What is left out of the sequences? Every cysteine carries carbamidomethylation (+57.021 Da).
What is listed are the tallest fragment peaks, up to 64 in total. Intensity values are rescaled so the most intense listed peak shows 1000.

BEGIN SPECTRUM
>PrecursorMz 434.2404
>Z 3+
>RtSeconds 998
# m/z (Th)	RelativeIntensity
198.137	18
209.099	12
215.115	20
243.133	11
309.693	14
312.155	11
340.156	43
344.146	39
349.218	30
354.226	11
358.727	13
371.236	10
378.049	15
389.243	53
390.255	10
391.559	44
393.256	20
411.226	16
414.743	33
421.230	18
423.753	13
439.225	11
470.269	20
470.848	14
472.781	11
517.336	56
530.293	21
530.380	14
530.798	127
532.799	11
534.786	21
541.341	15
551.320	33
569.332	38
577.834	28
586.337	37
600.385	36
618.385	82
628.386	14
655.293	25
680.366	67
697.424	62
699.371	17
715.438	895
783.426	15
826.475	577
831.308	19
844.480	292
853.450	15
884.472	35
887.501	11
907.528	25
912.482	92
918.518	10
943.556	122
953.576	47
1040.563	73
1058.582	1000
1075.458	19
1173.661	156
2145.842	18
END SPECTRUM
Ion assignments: 389.243 [y3 +LEK] | 517.336 [y4 +K] | 618.385 [y5 +T] | 309.693 [y5^2+] | 715.438 [y6 +P] | 844.480 [y7 +E] | 943.556 [y8 +V] | 1058.582 [y9 +D] | 586.337 [y10^2+ +L] | 243.133 [b2 +EL] | 912.482 [b8] | 371.236 [y3-H2O] | 697.424 [y6-H2O] | 349.218 [y6-H2O^2+] | 826.475 [y7-H2O] | 1040.563 [y9-H2O] | 340.156 [b3-H2O] | 439.225 [b4-H2O] | 884.472 [a8] | 344.146 [internal DVE] | 569.332 [internal PTKLE]
Top hit: ELDVEPTKLEK
Probability: 0.99
Modifications: none
Elemental formula: C57H97N13O21
Cleavages seen: 8 of 10
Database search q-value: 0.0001
Neutral mass: 1299.699 Da

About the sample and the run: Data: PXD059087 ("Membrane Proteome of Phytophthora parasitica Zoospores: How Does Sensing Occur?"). In terms of species, the sample is from Phytophthora nicotianae. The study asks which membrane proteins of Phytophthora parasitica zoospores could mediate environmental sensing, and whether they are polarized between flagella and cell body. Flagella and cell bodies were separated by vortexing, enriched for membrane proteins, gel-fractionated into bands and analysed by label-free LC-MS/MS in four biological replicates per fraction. The sample: material: zoospore flagella membrane fraction; time: zoospore stage; medium: V8 liquid medium, then 2% water agar for 7 days, zoospores released in water; extract: membrane-enriched (Mem-PER), SDS-PAGE gel band in-gel tryptic digest. The digest was prepared with trypsin. Data were collected on timsTOF Pro.